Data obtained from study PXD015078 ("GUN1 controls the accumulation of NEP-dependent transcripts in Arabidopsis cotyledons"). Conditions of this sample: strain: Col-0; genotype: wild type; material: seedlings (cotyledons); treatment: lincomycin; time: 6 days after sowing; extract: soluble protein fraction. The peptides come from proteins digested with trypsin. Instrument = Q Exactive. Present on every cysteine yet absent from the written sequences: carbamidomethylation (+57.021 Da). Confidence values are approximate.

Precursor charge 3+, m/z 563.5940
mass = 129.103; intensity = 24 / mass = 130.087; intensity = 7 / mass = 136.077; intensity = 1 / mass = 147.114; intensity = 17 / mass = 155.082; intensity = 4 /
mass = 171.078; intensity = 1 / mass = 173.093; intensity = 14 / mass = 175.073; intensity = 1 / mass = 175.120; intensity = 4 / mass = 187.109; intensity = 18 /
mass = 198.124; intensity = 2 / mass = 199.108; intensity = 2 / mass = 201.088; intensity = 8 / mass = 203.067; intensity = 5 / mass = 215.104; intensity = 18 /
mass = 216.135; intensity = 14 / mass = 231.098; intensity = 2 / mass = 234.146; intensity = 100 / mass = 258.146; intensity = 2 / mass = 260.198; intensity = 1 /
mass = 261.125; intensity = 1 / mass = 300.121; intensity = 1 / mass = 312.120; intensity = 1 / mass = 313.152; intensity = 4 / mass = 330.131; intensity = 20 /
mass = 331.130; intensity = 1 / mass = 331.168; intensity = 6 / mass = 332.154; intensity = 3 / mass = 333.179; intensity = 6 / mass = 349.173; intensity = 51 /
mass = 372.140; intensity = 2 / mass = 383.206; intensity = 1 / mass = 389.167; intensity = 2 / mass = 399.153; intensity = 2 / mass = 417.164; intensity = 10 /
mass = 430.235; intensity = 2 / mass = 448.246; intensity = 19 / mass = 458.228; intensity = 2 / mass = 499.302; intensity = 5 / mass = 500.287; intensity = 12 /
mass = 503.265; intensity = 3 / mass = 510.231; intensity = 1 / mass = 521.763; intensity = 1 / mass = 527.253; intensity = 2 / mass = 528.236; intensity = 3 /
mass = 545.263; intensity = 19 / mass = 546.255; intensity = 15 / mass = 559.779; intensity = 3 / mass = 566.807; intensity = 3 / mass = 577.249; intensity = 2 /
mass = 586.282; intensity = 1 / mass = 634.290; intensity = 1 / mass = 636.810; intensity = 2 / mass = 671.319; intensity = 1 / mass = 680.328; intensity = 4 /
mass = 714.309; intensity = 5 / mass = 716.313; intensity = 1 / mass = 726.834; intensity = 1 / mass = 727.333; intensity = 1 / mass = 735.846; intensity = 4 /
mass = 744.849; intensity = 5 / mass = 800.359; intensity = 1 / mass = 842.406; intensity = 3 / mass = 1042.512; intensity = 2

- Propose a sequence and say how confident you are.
  AEESTETVKHEN[+0.9840]GEK
Est. probability: 98%

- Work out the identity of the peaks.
  129.103: y1-H2O, 130.087: y1-NH3, 147.114: y1, 173.093: a2, 201.088: b2, 258.146: y2-H2O, 312.120: b3-H2O, 330.131: b3, 333.179: y3, 389.167: a4, 399.153: b4-H2O, 417.164: b4, 510.231: internal KHEN[+0.9840], 521.763: y9++, 577.249: y5, 586.282: y10++, 636.810: y11++, 671.319: y12-H2O++, 680.328: y12++, 714.309: y6, 735.846: y13-H2O++, 744.849: y13++, 800.359: y14-H2O++, 842.406: y7, 1042.512: y9

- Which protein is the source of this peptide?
  Neurofilament protein-like protein (At3g05900, F4J9K9), residues 84 to 98 (not unique: other genes encoding it, 2).